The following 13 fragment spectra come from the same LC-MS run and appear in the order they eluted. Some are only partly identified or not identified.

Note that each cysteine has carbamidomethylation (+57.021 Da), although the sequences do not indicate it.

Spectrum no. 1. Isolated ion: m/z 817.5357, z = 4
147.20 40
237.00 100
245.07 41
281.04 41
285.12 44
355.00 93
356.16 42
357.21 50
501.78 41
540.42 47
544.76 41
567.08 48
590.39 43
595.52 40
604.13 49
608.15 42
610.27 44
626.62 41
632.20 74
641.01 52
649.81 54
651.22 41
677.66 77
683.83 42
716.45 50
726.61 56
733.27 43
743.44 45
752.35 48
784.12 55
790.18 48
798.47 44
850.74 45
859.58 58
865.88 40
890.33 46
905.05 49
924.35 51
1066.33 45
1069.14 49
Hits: no reliable match

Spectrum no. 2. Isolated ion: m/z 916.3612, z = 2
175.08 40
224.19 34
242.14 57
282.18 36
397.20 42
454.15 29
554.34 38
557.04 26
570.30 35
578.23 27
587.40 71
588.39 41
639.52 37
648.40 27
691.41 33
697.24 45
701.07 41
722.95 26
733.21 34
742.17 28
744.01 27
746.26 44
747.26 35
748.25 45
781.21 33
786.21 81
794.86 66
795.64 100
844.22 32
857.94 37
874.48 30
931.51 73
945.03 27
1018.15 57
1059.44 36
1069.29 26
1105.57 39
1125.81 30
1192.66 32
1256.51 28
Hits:
#1 SGPPSDSSSGSMS[Phospho]PNSNR picked at isotope +1 0.85
#2 SGPPSDSSSGS[Phospho]MSPNSNR picked at isotope +1 0.15
The doubt is over which residue is modified.
Molecular formula: C66H108N23O34PS | Explained intensity: 36% | Protein: Protein SOK2 (SOK2, P53438) | Protein positions: 238-255 | Residues the ladder does not order: S1-G2, P4-S13, P14-N17
Ions assigned (first sequence):
y1 175.08
b3-18 224.19
b3 242.14
y5 587.40
b8-18 697.24
y15^2 795.64
y16^2 844.22
y8-98 874.48
y9-98 931.51
b12-18 1059.44
y11-98 1105.57
y12-98 1192.66

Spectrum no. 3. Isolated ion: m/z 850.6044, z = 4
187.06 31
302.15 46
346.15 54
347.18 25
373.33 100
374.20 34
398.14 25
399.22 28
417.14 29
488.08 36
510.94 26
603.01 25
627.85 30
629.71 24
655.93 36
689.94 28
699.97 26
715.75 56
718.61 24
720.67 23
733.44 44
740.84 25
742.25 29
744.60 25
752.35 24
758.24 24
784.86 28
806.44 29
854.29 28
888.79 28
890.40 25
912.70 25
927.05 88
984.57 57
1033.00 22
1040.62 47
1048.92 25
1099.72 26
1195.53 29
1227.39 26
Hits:
#1 ADDDVSNNDEEVEN[Deamidated]GLDHGNSNDRNNADPEK 0.70
#2 ADDDVSNNDEEVENGLDHGNSNDRN[Deamidated]NADPEK 0.05
#3 none of these 0.25
The doubt is over which residue is modified.
Ions assigned (first sequence):
b2 187.06
b3 302.15
y3 373.33
y3 isotope 374.20
b4-18 399.22
b4 417.14
y4 488.08
y19^3 699.97
y13^2 715.75
y17^2 927.05
y18^2 984.57
y19^2 1048.92
y22^2 1227.39

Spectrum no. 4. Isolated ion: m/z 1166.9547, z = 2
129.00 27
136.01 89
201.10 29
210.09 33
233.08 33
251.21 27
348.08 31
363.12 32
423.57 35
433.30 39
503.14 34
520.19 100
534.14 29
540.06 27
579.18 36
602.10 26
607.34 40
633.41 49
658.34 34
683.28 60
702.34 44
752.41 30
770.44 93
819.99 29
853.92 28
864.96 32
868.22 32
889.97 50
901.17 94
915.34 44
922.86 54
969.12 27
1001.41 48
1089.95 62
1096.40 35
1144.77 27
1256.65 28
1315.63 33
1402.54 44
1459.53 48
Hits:
#1 NFWSGFSSFDNAAENDS[Phospho]NDK picked at isotope +1 0.35
#2 none of these 0.65
Ions assigned:
y1-18 129.00
y10^2 579.18
y5 658.34
y7 901.17

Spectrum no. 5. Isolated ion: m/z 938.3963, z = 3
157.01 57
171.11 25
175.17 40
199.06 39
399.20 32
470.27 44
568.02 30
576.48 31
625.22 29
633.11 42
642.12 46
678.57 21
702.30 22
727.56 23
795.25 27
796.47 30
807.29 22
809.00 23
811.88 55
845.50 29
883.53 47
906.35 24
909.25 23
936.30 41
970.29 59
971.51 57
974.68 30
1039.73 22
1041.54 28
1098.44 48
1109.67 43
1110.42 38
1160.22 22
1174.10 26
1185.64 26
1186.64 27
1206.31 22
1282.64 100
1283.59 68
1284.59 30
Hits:
#1 LAPT[Phospho]N[Deamidated]S[Phospho]GGSGGKLDDPSGASSYYASHR 0.65
#2 LAPTNS[Phospho]GGS[Phospho]GGKLDDPSGASSYYASHR picked at isotope +1 0.15
#3 none of these 0.20
Ions assigned (first sequence):
y1 175.17
y3 399.20
y4 470.27
y5 633.11
y6 796.47
y7 883.53
y8 970.29
y9 1041.54
y10 1098.44
y11 1185.64
y12 1282.64
y12 isotope 1283.59

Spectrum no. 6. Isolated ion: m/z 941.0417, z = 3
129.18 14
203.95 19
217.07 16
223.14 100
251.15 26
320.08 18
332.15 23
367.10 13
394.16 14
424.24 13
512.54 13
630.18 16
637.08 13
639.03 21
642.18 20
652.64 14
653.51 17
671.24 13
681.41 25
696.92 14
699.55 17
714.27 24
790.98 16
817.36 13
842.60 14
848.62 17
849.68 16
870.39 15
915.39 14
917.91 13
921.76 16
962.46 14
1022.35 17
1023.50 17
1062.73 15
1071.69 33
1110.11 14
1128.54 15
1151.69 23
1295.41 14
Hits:
#1 SYSEDPNSCLGS[Phospho]ALSDHEEEEEAGK picked at isotope +1 0.35
#2 SYSEDPNS[Phospho]CLGSALSDHEEEEEAGK picked at isotope +1 0.20
#3 SYSEDPNSCLGSALS[Phospho]DHEEEEEAGK picked at isotope +1 0.20
#4 SYS[Phospho]EDPNSCLGSALSDHEEEEEAGK picked at isotope +1 0.10
The doubt is over which residue is modified.
Protein: J protein JJJ2 (JJJ2, P46997) | Protein positions: 215-239
Ions assigned (first sequence):
y2 203.95
a2 223.14
b2 251.15
b3-18 320.08
y11^2 630.18
y7 790.98
y17-98^2 921.76
y19-98^2 or b9-18 1022.35
y19^2 1071.69
y21-98^2 1128.54

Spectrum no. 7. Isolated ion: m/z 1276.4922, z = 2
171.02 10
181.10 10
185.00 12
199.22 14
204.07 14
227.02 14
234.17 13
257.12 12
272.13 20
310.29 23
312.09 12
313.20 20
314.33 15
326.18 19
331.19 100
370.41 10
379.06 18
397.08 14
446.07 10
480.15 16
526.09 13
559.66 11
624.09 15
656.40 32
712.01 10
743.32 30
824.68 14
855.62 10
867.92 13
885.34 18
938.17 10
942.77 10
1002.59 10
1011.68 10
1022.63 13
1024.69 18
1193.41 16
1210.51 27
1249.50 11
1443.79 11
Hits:
#1 TST[Phospho]PETSEPES[Phospho]EEDESPIDPSK picked at isotope +1 0.15
#2 TS[Phospho]TPETSEPES[Phospho]EEDESPIDPSK picked at isotope +1 0.15
#3 TST[Phospho]PETSEPESEEDES[Phospho]PIDPSK picked at isotope +1 0.10
#4 TST[Phospho]PETS[Phospho]EPESEEDESPIDPSK picked at isotope +1 0.05
#5 none of these 0.55
The doubt is over which residue is modified.
Ions assigned (first sequence):
b2-18 171.02
y2 234.17
b3-98 272.13
y3-18 313.20
y3 331.19
y4 446.07
y6 656.40
y7 743.32
a8 885.34
y13-98 1443.79

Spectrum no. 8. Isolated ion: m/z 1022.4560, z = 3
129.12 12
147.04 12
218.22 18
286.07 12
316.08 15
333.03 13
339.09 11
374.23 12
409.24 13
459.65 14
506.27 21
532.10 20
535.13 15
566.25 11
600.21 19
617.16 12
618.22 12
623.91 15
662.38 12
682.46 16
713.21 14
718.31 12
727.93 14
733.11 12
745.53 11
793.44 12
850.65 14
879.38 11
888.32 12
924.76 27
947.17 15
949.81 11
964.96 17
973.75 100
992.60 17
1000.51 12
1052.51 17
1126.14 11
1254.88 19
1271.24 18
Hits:
#1 LASAS[Phospho]SSLTHNDLMNNEFSDSTNNSSLK picked at isotope +1 0.15
#2 LASASS[Phospho]SLTHNDLMNNEFSDSTNNSSLK picked at isotope +1 0.10
#3 LAS[Phospho]ASSSLTHNDLMNNEFSDSTNNSSLK picked at isotope +1 0.10
#4 LASASSS[Phospho]LTHNDLMNNEFSDSTNNSSLK picked at isotope +1 0.10
#5 none of these 0.55
The doubt is over which residue is modified.
Ions assigned (first sequence):
y1-18 129.12
y1 147.04
y11^2 600.21
y6 662.38
y8 850.65
b27^3 973.75
y10 1052.51

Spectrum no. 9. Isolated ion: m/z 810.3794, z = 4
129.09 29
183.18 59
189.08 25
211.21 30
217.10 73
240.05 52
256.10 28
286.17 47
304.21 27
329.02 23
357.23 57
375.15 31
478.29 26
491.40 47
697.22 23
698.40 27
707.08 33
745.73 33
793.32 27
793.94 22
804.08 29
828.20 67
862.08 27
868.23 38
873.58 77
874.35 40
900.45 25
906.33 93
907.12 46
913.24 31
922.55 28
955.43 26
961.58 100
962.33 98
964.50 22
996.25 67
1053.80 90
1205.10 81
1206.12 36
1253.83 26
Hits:
#1 TDSAFPLSSKDS[Phospho]PGINQTTNDITSSDRFR picked at isotope +1 0.90
Molecular formula: C132H210N39O54P | Explained intensity: 42% | Protein: Histidine permease (HIP1, P06775) | Protein positions: 43-71 | Residues the ladder does not order: T1-D2, S3-A4, F5-L7, S8-D11, P13-I15, N16-D21, T23-D26, R27-R29
Ions assigned:
a2 189.08
b2 217.10
b3-18 286.17
b3 or y2-18 304.21
b4 375.15
y3 478.29
y8^2 491.40
y18^3 697.22
y12^2 or b13^2 707.08
y14^2 828.20
y7 868.23
y24-18^3 or y24-17^3 900.45
b9 or y24^3 906.33
y16^2 or b17^2 913.24
y25-98^3 922.55
y17^2 961.58
y22^2 1253.83

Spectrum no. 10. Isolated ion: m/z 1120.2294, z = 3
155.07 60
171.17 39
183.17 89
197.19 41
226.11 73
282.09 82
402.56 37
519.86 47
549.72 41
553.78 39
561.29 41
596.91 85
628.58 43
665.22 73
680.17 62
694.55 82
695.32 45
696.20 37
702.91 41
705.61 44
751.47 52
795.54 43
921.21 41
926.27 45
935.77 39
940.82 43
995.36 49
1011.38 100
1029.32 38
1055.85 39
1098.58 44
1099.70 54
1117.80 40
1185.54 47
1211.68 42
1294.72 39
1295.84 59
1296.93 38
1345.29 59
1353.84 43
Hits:
#1 ATTPIAPGVESASQSISSTPT[Phospho]PVSTDTPLHTVK picked at isotope +1 0.20
#2 ATTPIAPGVESASQSISST[Phospho]PTPVSTDTPLHTVK picked at isotope +1 0.15
#3 ATTPIAPGVESASQSISS[Phospho]TPTPVSTDTPLHTVK picked at isotope +1 0.05
#4 none of these 0.60
The doubt is over which residue is modified.
Ions assigned (first sequence):
y6 694.55
y7 795.54
y9 1011.38
y10 1098.58
y12 1294.72
y26^2 1353.84

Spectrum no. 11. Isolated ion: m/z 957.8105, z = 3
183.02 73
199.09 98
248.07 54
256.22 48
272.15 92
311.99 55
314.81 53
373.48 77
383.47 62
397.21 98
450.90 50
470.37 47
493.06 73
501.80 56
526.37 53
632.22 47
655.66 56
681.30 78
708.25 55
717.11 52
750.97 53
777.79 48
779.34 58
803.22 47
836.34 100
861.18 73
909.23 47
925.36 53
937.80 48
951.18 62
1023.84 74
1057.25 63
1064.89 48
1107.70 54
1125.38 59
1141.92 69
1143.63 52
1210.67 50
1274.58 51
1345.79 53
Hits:
#1 TPLNVTAVDNSSHLISPDVSVSS[Phospho]PTPR picked at isotope +1 0.25
#2 TPLNVTAVDNSSHLIS[Phospho]PDVSVSSPTPR picked at isotope +1 0.15
#3 TPLNVTAVDNSSHLISPDVS[Phospho]VSSPTPR picked at isotope +1 0.10
#4 TPLNVTAVDNSSHLISPDVSVS[Phospho]SPTPR picked at isotope +1 0.05
#5 none of these 0.45
The doubt is over which residue is modified.
Ions assigned (first sequence):
b2 199.09
y2 272.15
b3 311.99
y4 470.37
y15^2 836.34
y12-98 1210.67

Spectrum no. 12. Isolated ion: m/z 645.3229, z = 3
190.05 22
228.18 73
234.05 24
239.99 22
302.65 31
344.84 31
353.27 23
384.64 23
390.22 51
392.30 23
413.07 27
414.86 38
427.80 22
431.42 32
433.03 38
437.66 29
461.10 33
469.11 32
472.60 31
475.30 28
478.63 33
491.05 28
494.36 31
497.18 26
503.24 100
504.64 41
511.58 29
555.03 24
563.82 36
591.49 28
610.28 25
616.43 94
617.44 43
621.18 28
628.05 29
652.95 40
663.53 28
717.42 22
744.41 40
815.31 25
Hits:
#1 INPPQS[Phospho]PNNFQLLSAGR picked at isotope +1 0.90
Molecular formula: C81H130N25O28P | Explained intensity: 32% | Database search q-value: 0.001 | Protein: Probable lipase MIL1 (MIL1, P43564) | Protein positions: 1032-1048 | Residues the ladder does not order: I1-N2, P3-S6, P7-F10, S14-R17
Ions assigned:
b2 228.18
y4 390.22
y5 or y9^2 503.24
b11-98^2 610.28
y6 616.43
y6 isotope 617.44
b6 717.42
y7 744.41

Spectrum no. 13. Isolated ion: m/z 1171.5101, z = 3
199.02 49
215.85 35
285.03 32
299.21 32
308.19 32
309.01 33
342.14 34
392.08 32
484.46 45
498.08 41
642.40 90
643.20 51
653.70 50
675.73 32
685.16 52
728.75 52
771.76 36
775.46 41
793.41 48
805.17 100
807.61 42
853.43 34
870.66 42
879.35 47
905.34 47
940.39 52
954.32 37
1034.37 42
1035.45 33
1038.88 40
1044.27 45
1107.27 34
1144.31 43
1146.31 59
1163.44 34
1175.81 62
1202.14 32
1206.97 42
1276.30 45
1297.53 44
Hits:
#1 ES[Phospho]ITSPTIGINQGDVTEGNNNQEEVYCFCR picked at isotope +1 0.25
#2 ESITS[Phospho]PTIGINQGDVTEGNNNQEEVYCFCR picked at isotope +1 0.20
#3 ESITSPTIGINQGDVT[Phospho]EGNNNQEEVYCFCR picked at isotope +1 0.05
#4 none of these 0.50
The doubt is over which residue is modified.
Ions assigned (first sequence):
b2-98 199.02
y4 642.40
y5 805.17
b18^2 940.39
b22^2 1175.81

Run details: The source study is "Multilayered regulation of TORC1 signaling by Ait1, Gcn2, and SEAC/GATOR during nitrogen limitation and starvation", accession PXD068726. This sample is of Saccharomyces cerevisiae origin. Proteins were digested with trypsin. Which instrument? Orbitrap Fusion Lumos. Low-resolution MS/MS; allow 0.5 m/z on fragment masses.